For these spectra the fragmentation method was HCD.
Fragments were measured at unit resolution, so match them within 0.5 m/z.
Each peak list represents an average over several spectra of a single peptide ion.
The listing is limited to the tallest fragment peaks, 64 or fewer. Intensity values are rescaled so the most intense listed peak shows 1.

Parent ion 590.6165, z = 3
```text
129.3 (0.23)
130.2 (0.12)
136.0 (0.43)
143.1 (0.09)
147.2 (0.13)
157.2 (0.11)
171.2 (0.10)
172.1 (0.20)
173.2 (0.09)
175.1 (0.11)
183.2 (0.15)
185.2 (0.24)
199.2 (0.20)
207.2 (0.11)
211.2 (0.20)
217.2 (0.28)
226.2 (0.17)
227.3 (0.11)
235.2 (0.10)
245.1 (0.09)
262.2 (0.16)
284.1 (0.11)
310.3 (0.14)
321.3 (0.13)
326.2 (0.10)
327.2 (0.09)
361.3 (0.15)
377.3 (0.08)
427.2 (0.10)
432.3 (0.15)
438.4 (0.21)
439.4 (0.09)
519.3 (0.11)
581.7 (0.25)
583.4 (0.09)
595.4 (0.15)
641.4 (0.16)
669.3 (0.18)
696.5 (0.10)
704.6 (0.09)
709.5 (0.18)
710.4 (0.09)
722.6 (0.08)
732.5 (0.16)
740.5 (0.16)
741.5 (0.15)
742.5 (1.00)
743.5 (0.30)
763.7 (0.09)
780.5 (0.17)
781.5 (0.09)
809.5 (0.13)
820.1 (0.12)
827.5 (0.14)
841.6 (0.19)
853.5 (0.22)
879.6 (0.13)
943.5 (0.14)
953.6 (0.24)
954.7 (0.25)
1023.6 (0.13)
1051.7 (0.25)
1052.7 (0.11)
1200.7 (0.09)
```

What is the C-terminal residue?
K, that is, lysine.

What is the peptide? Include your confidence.
MLGMHGTVYANYAVDK
Confidence: very high, 99%

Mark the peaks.
136.0 immonium Y; 147.2 y(1); 245.1 b(2) or y(2)-NH3; 262.2 y(2); 284.1 b(3)-H2O; 361.3 y(3); 432.3 y(4); 595.4 y(5); 696.5 b(13)-H2O^2; 709.5 y(6); 710.4 y(6) M+1; 763.7 y(14)^2; 780.5 y(7); 781.5 y(7) M+1; 820.1 y(15)^2; 827.5 b(8); 943.5 y(8); 1200.7 y(11)

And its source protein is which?
Acetolactate synthase 1, chloroplastic (ALS1, Q41768), residues 316 to 331 (shared; other genes: 1).

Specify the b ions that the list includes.
b8.